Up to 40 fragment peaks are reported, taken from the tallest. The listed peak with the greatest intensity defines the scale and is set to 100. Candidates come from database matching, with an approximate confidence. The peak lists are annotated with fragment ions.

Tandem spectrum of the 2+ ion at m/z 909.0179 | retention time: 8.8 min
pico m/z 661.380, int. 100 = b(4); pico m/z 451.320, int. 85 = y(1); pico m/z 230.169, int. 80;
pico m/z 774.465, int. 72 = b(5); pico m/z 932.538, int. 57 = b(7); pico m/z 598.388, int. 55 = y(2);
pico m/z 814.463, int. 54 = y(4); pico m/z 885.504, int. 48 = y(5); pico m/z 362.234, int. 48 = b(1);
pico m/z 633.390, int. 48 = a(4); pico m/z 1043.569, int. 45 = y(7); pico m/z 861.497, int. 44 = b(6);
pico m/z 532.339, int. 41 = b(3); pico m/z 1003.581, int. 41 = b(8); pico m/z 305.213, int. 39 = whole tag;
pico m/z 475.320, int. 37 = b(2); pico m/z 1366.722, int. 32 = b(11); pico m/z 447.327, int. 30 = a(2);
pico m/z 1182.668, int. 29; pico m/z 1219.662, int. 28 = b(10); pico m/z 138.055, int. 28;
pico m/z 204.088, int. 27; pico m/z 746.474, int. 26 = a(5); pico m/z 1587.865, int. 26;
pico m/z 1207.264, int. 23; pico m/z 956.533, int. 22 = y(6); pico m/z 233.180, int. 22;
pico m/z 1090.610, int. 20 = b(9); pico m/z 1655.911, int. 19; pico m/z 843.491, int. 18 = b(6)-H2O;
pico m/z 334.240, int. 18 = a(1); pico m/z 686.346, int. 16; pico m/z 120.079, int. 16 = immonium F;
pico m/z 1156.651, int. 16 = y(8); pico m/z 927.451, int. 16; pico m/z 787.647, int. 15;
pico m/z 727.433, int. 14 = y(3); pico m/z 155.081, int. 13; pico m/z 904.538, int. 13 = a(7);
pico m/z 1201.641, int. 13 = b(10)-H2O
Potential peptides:
1. [TMTpro]-GLGEISAASEFK[TMTpro] (99%)
PTMs: a TMTpro tag on the N-terminus and a TMTpro tag on K12
Mass error: -0.8 ppm
From protein: Neural cell adhesion molecule 1 (NCAM1, P13591)
Position in protein: 593-604
Taxon: Homo sapiens

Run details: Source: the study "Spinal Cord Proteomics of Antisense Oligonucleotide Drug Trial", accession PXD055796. Organism(s): Homo sapiens. Sample details: run type: fraction series; material: spinal cord tissue; extract: high-pH reversed-phase peptide fraction; fraction: 86. Digestion was done with trypsin. Precursors were fragmented using HCD; instrument: Orbitrap Astral.